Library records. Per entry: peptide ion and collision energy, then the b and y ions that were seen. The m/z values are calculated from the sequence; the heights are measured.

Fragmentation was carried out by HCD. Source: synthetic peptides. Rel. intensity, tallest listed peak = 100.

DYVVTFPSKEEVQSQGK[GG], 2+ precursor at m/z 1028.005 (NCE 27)
- 261.1557 (27.00) = y1
- 279.0975 (42.99) = b2
- 318.1772 (68.02) = y2
- 378.1660 (68.02) = b3
- 446.2358 (8.00) = y3
- 477.2344 (21.00) = b4
- 533.2678 (36.01) = y4
- 578.2820 (21.00) = b5
- 661.3264 (13.00) = y5
- 665.8335 (16.00) = y11^2+
- 725.3505 (7.00) = b6
- 739.3677 (9.00) = y12^2+
- 760.3948 (8.00) = y6
- 761.8748 (1.00) = b13^2+
- 789.8915 (13.00) = y13^2+
- 822.4033 (2.00) = b7
- 839.4258 (16.00) = y14^2+
- 888.9600 (7.00) = y15^2+
- 889.4374 (7.00) = y7
- 897.9308 (2.00) = b16^2+
- 970.4916 (3.00) = y16^2+
- 1018.4800 (5.00) = y8
- 1146.5750 (4.00) = y9
- 1166.5729 (4.00) = b10
- 1233.6069 (6.00) = y10
- 1295.6154 (13.00) = b11
- 1330.6598 (100.00) = y11
- 1394.6838 (15.00) = b12
- 1477.7281 (25.00) = y12
- 1522.7424 (11.00) = b13
- 1578.7759 (26.00) = y13
- 1609.7744 (5.00) = b14
- 1677.8442 (9.00) = y14
- 1737.8330 (8.00) = b15
- 1794.8545 (3.00) = b16

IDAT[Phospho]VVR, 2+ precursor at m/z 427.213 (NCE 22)
- 175.1190 (9.00) = y1
- 229.1183 (54.98) = b2
- 274.1874 (15.00) = y2
- 300.1554 (8.00) = b3
- 313.1571 (6.00) = y5^2+
- 370.6706 (4.00) = y6^2+
- 373.2558 (13.00) = y3
- 481.1694 (1.00) = b4
- 554.2698 (5.00) = y4
- 580.2378 (3.00) = b5
- 625.3069 (52.00) = y5
- 740.3339 (100.00) = y6

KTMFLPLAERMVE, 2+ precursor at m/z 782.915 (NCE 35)
- 148.0604 (4.00) = y1
- 230.1499 (5.00) = b2
- 361.1904 (3.00) = b3
- 472.7471 (2.00) = y8^2+
- 508.2588 (4.00) = b4
- 534.2704 (5.00) = y4
- 621.3429 (10.00) = b5
- 709.3884 (1.00) = b12^2+
- 718.3956 (1.00) = b6
- 734.3502 (6.00) = y6
- 847.4342 (4.00) = y7
- 944.4870 (100.00) = y8
- 1057.5710 (20.00) = y9
- 1204.6394 (14.00) = y10
- 1335.6799 (12.00) = y11
- 1436.7277 (7.00) = y12

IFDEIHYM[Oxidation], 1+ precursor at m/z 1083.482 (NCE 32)
- 166.0532 (1.00) = y1
- 261.1598 (11.00) = b2
- 329.1166 (25.00) = y2
- 376.1867 (24.00) = b3
- 466.1755 (100.00) = y3
- 505.2293 (75.98) = b4
- 579.2595 (14.00) = y4
- 618.3134 (21.00) = b5
- 708.3021 (8.00) = y5
- 755.3723 (81.01) = b6
- 823.3291 (5.00) = y6
- 918.4356 (31.01) = b7
- 970.3975 (3.00) = y7

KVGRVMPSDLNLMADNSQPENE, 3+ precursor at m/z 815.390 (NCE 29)
- 148.0604 (16.00) = y1
- 228.1707 (2.00) = b2
- 262.1034 (37.99) = y2
- 336.2047 (2.00) = b6^2+
- 391.1460 (4.00) = y3
- 428.2471 (4.00) = b8^2+
- 441.2932 (2.00) = b4
- 485.7606 (8.00) = b9^2+
- 488.1987 (100.00) = y4
- 542.3026 (7.00) = b10^2+
- 599.3240 (26.00) = b11^2+
- 655.8661 (31.01) = b12^2+
- 671.4021 (15.00) = b6
- 721.3864 (13.00) = b13^2+
- 756.9049 (12.00) = b14^2+
- 814.4184 (16.00) = b15^2+
- 871.4398 (10.00) = b16^2+
- 914.9559 (12.00) = b17^2+
- 978.9851 (35.01) = b18^2+
- 1092.0328 (7.00) = b20^2+
- 1197.6409 (5.00) = b11
- 1310.7250 (4.00) = b12

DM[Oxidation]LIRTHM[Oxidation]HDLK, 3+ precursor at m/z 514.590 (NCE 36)
- 147.1128 (60.99) = y1
- 260.1969 (100.00) = y2
- 263.0696 (38.99) = b2
- 375.2238 (11.00) = y3
- 376.1537 (7.00) = b3
- 442.2263 (3.00) = b7^2+
- 449.2160 (2.00) = y7^2+
- 512.2827 (13.00) = y4
- 515.7441 (4.00) = b8^2+
- 527.2665 (6.00) = y8^2+
- 583.8086 (14.00) = y9^2+
- 640.3506 (23.00) = y10^2+
- 641.7870 (11.00) = b10^2+
- 645.3389 (5.00) = b5
- 659.3181 (5.00) = y5
- 746.3865 (3.00) = b6
- 883.4454 (8.00) = b7
- 1030.4808 (3.00) = b8

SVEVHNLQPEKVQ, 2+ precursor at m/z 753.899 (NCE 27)
- 147.0764 (20.84) = y1
- 187.1077 (18.75) = b2
- 246.1448 (33.33) = y2
- 316.1503 (33.33) = b3
- 374.2398 (22.91) = y3
- 415.2187 (8.33) = b4
- 503.2824 (4.17) = y4
- 546.7935 (27.08) = y9^2+
- 552.2776 (25.00) = b5
- 596.3276 (18.75) = y10^2+
- 600.3351 (100.00) = y5
- 631.3304 (8.33) = b11^2+
- 660.8489 (14.59) = y11^2+
- 666.3206 (18.75) = b6
- 680.8646 (87.50) = b12^2+
- 710.3832 (6.25) = y12^2+
- 728.3937 (8.33) = y6
- 779.4046 (27.08) = b7
- 841.4778 (8.33) = y7
- 907.4632 (79.15) = b8
- 955.5208 (14.59) = y8
- 1092.5796 (16.66) = y9
- 1133.5586 (16.66) = b10
- 1191.6481 (2.08) = y10
- 1261.6536 (8.33) = b11
- 1320.6907 (4.17) = y11
- 1360.7219 (2.08) = b12

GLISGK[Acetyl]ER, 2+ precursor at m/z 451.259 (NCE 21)
- 171.1128 (16.00) = b2
- 175.1190 (1.00) = y1
- 284.1969 (15.00) = b3
- 304.1616 (2.00) = y2
- 309.6639 (1.00) = y5^2+
- 366.2060 (48.00) = y6^2+
- 371.2289 (8.00) = b4
- 474.2671 (3.00) = y3
- 531.2885 (30.00) = y4
- 618.3206 (100.00) = y5
- 731.4046 (30.00) = y6

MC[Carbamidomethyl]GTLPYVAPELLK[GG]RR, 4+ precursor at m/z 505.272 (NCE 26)
- 292.0784 (3.00) = b2
- 342.5453 (8.00) = y7^3+
- 349.0999 (1.00) = b3
- 366.2244 (3.00) = y8^3+
- 400.2667 (2.00) = y5^2+
- 450.1476 (7.00) = b4
- 464.7880 (1.00) = y6^2+
- 485.9525 (50.98) = y11^3+
- 513.3143 (60.01) = y7^2+
- 548.8329 (71.00) = y8^2+
- 563.2316 (26.00) = b5
- 598.3671 (100.00) = y9^2+
- 660.2844 (14.00) = b6
- 679.8988 (43.99) = y10^2+
- 728.4252 (27.00) = y11^2+
- 823.3477 (17.00) = b7
- 922.4161 (1.00) = b8

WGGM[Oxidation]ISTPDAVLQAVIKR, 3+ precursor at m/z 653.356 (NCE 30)
- 175.1190 (16.00) = y1
- 244.1080 (11.00) = b2
- 293.7054 (2.00) = y5^2+
- 301.1295 (8.00) = b3
- 303.2139 (9.00) = y2
- 357.7347 (10.00) = y6^2+
- 414.2767 (26.00) = y7^2+
- 416.2980 (18.01) = y3
- 448.1649 (21.00) = b4
- 463.8109 (7.00) = y8^2+
- 499.3295 (9.00) = y9^2+
- 515.3664 (23.00) = y4
- 561.2490 (13.00) = b5
- 586.4035 (58.98) = y5
- 605.3693 (100.00) = y11^2+
- 655.8932 (31.01) = y12^2+
- 699.4092 (71.00) = y13^2+
- 714.4621 (85.99) = y6
- 749.3287 (10.00) = b7
- 755.9512 (43.99) = y14^2+
- 827.5461 (75.98) = y7
- 829.4689 (10.00) = y15^2+
- 857.9797 (21.00) = y16^2+
- 886.4904 (52.98) = y17^2+
- 926.6146 (13.00) = y8
- 997.6517 (10.00) = y9
- 1032.4456 (14.00) = b10
- 1112.6786 (7.00) = y10
- 1131.5139 (11.00) = b11
- 1209.7313 (45.00) = y11
- 1310.7791 (3.00) = y12
- 1397.8110 (4.00) = y13

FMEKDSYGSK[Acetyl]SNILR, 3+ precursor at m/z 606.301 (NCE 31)
- 175.1190 (16.00) = y1
- 279.1162 (9.00) = b2
- 288.2030 (15.00) = y2
- 386.7374 (9.00) = y6^2+
- 401.2871 (12.00) = y3
- 408.1588 (4.00) = b3
- 430.2534 (4.00) = y7^2+
- 458.7642 (2.00) = y8^2+
- 515.3300 (25.00) = y4
- 602.3621 (100.00) = y5
- 651.2807 (5.00) = b5
- 705.3728 (9.00) = y12^2+
- 738.3127 (10.00) = b6
- 769.8941 (16.00) = y13^2+
- 772.4676 (25.00) = y6
- 835.4143 (10.00) = y14^2+
- 859.4996 (16.00) = y7
- 901.3760 (8.00) = b7
- 916.5211 (27.00) = y8
- 958.3975 (7.00) = b8
- 1045.4296 (7.00) = b9
- 1079.5844 (4.00) = y9
- 1166.6165 (6.00) = y10
- 1281.6433 (7.00) = y11

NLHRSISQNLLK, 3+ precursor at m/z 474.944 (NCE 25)
- 147.1128 (11.00) = y1
- 228.1343 (7.00) = b2
- 260.1969 (4.00) = y2
- 261.1508 (2.00) = b4^2+
- 304.6668 (3.00) = b5^2+
- 361.2088 (6.00) = b6^2+
- 365.1932 (2.00) = b3
- 404.7249 (2.00) = b7^2+
- 468.7541 (7.00) = b8^2+
- 487.3239 (1.00) = y4
- 525.7756 (26.00) = b9^2+
- 529.8195 (11.00) = y9^2+
- 582.3176 (21.00) = b10^2+
- 598.3489 (100.00) = y10^2+
- 608.3263 (1.00) = b5
- 615.3824 (2.00) = y5
- 638.8597 (4.00) = b11^2+
- 654.8909 (8.00) = y11^2+
- 702.4145 (13.00) = y6
- 721.4104 (1.00) = b6
- 902.5306 (1.00) = y8
- 936.5010 (1.00) = b8
- 1050.5439 (1.00) = b9

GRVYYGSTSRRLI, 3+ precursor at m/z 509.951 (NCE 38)
- 132.1019 (20.00) = y1
- 214.1299 (26.66) = b2
- 313.1983 (20.00) = b3
- 401.2871 (13.33) = y3
- 445.2643 (20.00) = y8^2+
- 476.2616 (100.00) = b4
- 526.7960 (46.66) = y9^2+
- 608.3276 (100.00) = y10^2+
- 639.3250 (26.66) = b5
- 657.8619 (93.31) = y11^2+
- 696.3464 (53.32) = b6
- 783.3784 (20.00) = b7